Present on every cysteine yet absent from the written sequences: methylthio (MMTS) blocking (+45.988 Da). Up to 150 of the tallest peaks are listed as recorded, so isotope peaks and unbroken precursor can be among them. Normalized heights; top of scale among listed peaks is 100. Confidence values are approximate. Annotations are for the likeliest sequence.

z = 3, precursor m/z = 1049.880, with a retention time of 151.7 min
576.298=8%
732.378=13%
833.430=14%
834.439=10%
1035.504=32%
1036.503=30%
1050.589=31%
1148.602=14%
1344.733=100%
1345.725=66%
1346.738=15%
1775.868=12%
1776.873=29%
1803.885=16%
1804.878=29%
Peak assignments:
y6	576.30
y8 +GV	732.38
y9 +T	833.43
y12 +ITT	1148.60
y14 +PV	1344.73
b9	1035.50
b17	1803.89
y9 iso1	834.44
b9 iso1	1036.50
y14 iso1	1345.73
y14 iso2	1346.74
b17 iso1	1804.88
First choice: GGFICVQQRPSIETAAVPVITTTGVGLDSGK
How sure: 60%
Measured neutral mass: 3146.618 Da

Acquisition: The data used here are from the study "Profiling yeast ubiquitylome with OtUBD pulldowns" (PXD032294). The sample was sourced from Saccharomyces cerevisiae. Conditions of this sample: material: whole cell lysate, affinity pulldown eluate; medium: YPD; time: mid-exponential phase. Protease: trypsin. The mass spectrometer used for acquisition was Q Exactive.